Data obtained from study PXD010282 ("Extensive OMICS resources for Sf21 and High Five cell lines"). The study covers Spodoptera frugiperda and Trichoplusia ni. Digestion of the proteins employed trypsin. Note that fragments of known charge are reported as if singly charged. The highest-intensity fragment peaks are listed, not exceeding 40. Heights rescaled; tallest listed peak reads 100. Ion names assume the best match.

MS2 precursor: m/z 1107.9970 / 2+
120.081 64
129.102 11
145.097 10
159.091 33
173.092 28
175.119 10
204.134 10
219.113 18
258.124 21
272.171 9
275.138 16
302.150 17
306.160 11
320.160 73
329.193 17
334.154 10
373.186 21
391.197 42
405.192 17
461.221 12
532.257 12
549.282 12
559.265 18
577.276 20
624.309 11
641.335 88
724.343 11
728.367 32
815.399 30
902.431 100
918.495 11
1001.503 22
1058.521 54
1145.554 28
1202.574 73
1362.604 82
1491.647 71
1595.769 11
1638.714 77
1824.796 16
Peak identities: 175.119 y1 +R | 272.171 y2 +P | 329.193 y3 +G | 641.335 y7 | 728.367 y8 +S | 815.399 y9 +S | 902.431 y10 +S | 1001.503 y11 +V | 1058.521 y12 +G | 1145.554 y13 +S | 1202.574 y14 +G | 1362.604 y15 +C[+57.0215] | 1491.647 y16 +E | 1638.714 y17 +F | 1824.796 y18 +W | 173.092 b2 +TA | 320.160 b3 +F | 391.197 b4 +A | 577.276 b5 +W | 724.343 b6 +F | 624.309 y7-NH3 | 302.150 b3-H2O | 373.186 b4-H2O | 559.265 b5-H2O | 145.097 a2 | 549.282 a5 | 219.113 internal AF | 258.124 internal AW | 306.160 internal WF-CO | 334.154 internal WF | 405.192 internal FAW | 120.081 imm(F) | 159.091 imm(W)
Sequence: TAFAWFEC[+57.0215]GSGVSSSPGGTGPR
Reliability: confident, 99%
Modifications: carbamidomethylation on C8
Molecular formula: C96H139N27O32S
Theoretical neutral mass: 2213.9800 Da
Intensity explained: 93%
Backbone bonds with an ion: 17 of 21
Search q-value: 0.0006
Measured neutral mass: 2213.979 Da
Order not shown by the fragments: T1-A2, P16-T19